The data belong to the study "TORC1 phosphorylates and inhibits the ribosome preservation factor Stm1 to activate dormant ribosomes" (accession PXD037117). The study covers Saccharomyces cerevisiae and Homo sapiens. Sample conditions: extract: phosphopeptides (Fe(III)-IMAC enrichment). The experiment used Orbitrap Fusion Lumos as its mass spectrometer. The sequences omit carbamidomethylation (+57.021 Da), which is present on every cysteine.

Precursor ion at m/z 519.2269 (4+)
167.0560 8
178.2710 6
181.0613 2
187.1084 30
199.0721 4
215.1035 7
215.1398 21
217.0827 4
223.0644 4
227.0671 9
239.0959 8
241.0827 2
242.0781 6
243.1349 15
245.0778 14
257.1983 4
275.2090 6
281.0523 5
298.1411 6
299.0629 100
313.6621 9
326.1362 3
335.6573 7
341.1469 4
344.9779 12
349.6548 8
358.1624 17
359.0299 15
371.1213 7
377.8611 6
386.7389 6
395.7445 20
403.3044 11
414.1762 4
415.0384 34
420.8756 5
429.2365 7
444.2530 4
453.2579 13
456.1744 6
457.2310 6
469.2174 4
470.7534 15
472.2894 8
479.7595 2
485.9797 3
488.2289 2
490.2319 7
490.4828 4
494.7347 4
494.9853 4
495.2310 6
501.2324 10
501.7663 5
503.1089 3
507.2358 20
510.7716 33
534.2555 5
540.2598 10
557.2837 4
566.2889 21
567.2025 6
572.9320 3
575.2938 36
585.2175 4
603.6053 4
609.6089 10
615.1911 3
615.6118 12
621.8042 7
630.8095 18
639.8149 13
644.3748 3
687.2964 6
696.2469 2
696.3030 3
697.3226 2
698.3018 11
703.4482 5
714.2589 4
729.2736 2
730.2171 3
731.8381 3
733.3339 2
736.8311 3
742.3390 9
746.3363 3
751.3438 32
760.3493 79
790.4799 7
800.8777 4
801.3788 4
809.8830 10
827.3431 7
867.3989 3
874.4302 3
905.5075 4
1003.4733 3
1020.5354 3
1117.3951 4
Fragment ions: a2 215.1398, b2 243.1349, y2-H2O 257.1983, y2 275.2090, b3 358.1624, y7-H2O^2 386.7389, y7^2 395.7445, y3 403.3044, a4 429.2365, y8-H2O^2 444.2530, y8^2 453.2579, b4 457.2310, prec-H3PO4^4 494.7347, prec-H3PO4^4 iso1 494.9853, prec-H3PO4^4 iso2 495.2310, y9-H2O^2 501.7663, y9^2 510.7716, y10-H2O^2 566.2889, y10^2 575.2938, y11-H2O^2 630.8095, y11^2 639.8149, y12^2 697.3226, b7-H3PO4 698.3018, y6 703.4482, y13-H3PO4^2 731.8381, y14-H3PO4^2 760.3493, y7 790.4799, y15-H3PO4^2 809.8830, b8-H3PO4 827.3431, y16-H3PO4^2 867.3989, y8 905.5075, y9 1020.5354
Candidate: IEDVGS(ph)DEEDDSGKDKKK
P(correct): 0.99
Mods: phosphorylation on S6
Formula: C80H133N22O40P
Calculated monoisotopic mass: 2072.8787 Da
Precursor error: -0.1 ppm
Matched intensity: 41%
Bonds covered: 12 of 17
Measured neutral mass: 2072.878 Da